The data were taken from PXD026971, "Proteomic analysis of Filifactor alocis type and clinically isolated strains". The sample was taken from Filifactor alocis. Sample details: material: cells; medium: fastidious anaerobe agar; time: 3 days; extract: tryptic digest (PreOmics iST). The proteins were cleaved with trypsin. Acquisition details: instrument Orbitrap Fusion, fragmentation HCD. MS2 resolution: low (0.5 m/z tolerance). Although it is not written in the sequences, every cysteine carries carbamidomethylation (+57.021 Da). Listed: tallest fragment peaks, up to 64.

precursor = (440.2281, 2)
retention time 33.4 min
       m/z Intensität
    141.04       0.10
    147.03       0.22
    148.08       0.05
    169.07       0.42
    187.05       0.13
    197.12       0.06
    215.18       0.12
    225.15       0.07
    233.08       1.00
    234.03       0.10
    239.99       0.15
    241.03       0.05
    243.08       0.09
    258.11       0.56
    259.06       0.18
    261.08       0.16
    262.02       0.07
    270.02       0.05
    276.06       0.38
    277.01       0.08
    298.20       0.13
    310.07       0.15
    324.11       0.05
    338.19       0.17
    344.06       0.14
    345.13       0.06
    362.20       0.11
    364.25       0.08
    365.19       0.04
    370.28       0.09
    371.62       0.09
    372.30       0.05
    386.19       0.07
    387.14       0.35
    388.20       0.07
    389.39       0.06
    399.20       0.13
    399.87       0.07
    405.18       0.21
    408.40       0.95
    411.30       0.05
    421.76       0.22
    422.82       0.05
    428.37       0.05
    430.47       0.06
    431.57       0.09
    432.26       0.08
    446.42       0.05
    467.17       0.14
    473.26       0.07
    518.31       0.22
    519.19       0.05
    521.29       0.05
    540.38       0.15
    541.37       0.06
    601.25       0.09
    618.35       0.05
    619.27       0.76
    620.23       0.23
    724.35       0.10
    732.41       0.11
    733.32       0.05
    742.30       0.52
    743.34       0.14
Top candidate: M[+15.9949]ITLEEK (prob. 0.99)
Formula: C37H66N8O14S; Theoretical neutral mass: 878.4419 Da; Error: -0.3 ppm; Organism: Filifactor alocis; Residues the ladder does not order: none
Assigned peaks: 147.03 y(1), 233.08 a(2), 243.08 b(2)-H2O, 258.11 y(2)-H2O, 261.08 b(2), 276.06 y(2), 344.06 b(3)-H2O, 362.20 b(3), 387.14 y(3)-H2O, 405.18 y(3), 518.31 y(4), 519.19 y(4)+i, 601.25 y(5)-H2O, 619.27 y(5), 620.23 y(5)+i, 732.41 y(6), 733.32 b(6)